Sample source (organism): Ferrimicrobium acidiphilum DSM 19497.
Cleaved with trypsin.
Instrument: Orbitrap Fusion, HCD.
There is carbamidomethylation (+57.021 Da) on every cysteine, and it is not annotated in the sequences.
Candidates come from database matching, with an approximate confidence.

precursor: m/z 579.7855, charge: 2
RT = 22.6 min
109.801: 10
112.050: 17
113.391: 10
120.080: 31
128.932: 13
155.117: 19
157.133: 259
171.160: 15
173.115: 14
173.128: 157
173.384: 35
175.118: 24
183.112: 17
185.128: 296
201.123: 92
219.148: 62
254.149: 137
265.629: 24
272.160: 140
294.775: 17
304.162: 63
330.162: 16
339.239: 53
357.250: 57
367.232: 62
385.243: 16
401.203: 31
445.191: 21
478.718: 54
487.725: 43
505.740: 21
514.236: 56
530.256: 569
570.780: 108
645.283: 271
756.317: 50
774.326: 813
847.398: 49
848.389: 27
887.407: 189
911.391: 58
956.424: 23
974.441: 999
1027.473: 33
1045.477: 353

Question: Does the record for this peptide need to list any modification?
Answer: The answer is no.

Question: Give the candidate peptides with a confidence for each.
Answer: IASIEDPEER - very high, 99%

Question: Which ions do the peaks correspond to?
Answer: a2 at 157.133, int. SI-CO at 173.128, y1 at 175.118, int. SI-H2O at 183.112, b2 at 185.128, int. SI at 201.123, b3-H2O at 254.149, b3 at 272.160, y2 at 304.162, a4 at 357.250, b4-H2O at 367.232, b4 at 385.243, int. ASIE at 401.203, int. SIED at 445.191, y8-H2O++ at 478.718, y8++ at 487.725, y9-H2O++ at 514.236, y4 at 530.256, p-H2O++ at 570.780, y5 at 645.283, y6-H2O at 756.317, y6 at 774.326, y7 at 887.407, y8-H2O at 956.424, y8 at 974.441, y9-H2O at 1027.473, y9 at 1045.477

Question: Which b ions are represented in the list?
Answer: b2, b3 and b4.

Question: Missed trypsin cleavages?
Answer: Missed cleavages: none.